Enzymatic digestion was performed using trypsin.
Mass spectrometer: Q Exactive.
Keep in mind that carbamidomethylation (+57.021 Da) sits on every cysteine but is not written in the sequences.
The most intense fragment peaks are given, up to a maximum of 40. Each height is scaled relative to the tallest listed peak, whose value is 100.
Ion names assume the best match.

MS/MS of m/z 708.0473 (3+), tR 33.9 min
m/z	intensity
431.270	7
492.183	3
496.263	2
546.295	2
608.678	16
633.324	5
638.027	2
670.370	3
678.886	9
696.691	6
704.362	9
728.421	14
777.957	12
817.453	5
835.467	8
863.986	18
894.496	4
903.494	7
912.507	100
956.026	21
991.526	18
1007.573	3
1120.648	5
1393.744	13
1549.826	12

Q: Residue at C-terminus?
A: Lysine [K].

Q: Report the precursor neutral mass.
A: 2121.120 Da. Working: subtract the proton mass 1.00728 from the m/z, then multiply by 3.

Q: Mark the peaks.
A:
y4+	431.270
y5+	546.295
y6+	633.324
y7+	704.362
y8+	817.453
y13++	678.886
y14++	728.421
y15++	777.957
y16++	835.467
y17++	863.986
y18++	912.507
y18+++	608.678
y19++	956.026
y13-NH3++	670.370
y18-H2O++	903.494

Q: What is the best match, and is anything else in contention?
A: NPSPGDVVGRVNILASDGVQK, 99%